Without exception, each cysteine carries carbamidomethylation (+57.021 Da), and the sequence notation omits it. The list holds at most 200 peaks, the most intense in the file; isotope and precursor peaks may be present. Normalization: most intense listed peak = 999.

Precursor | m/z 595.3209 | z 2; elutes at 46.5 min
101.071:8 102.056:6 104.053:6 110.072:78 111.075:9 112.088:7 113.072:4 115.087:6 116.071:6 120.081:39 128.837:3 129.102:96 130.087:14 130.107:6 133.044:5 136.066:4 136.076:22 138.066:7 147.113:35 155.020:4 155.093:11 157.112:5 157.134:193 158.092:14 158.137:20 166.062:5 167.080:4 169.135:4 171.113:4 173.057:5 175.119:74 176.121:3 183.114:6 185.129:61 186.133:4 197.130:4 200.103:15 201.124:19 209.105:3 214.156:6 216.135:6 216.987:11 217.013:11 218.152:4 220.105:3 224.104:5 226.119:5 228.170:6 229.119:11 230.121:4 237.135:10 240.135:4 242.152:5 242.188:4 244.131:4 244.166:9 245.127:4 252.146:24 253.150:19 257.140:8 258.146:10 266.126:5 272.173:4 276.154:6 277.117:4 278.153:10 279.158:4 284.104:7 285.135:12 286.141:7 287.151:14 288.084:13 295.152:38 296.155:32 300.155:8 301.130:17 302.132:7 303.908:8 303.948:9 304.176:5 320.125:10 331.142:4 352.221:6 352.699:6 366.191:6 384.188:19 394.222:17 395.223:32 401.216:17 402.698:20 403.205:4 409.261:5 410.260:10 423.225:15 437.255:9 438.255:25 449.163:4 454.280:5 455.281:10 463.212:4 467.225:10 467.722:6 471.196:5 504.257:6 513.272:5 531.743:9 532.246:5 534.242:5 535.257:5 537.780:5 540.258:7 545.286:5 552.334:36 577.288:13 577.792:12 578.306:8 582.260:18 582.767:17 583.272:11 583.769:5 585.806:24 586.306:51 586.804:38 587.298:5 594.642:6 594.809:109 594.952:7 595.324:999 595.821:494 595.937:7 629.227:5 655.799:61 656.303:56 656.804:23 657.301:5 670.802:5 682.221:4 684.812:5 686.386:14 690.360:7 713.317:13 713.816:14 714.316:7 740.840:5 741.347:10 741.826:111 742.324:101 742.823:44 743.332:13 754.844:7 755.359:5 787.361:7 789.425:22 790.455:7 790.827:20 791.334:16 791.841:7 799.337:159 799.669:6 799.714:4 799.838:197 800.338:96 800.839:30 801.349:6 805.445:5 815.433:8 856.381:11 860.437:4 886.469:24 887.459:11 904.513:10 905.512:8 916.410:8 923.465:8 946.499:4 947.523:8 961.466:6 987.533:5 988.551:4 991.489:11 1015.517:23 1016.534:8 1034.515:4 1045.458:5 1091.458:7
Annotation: 175.119 y1 +R | 401.216 y3 +PE | 686.386 y6 +SVV | 815.433 y7 +E | 304.176 b2 +FR | 504.257 b4 +AE | 690.360 b6 +SV | 789.425 b7 +V | 395.223 b7(2+) | 886.469 b8 +P | 1015.517 b9 +E | 158.092 y1-NH3 | 384.188 y3-NH3 | 513.272 y9-NH3(2+) | 287.151 b2-NH3 | 987.533 a9 | 586.306 p-H2O(2+) | 595.324 p(2+) | 102.056 Imm-E | 112.088 Imm-R-NH3 | 120.081 Imm-F | 176.121 y1+i | 586.804 p-H2O(2+)+i | 595.821 p(2+)+i
Call: FRAESVVPER (prob. 99%)
Modifications: none
Formula: C52H84N16O16
Mass error: +1.8 ppm
Bond coverage: 7 of 9
From protein: Diphosphomevalonate decarboxylase (Mvd, Q99JF5)
Location: 228-237
Neutral mass: 1188.627 Da

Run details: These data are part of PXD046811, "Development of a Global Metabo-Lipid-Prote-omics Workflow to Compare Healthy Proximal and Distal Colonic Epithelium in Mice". Organism: Mus musculus. Experimental condition: genotype: wild type; health: healthy. Proteins were digested with trypsin. Fragmentation was carried out by HCD, with Q Exactive HF-X as the instrument.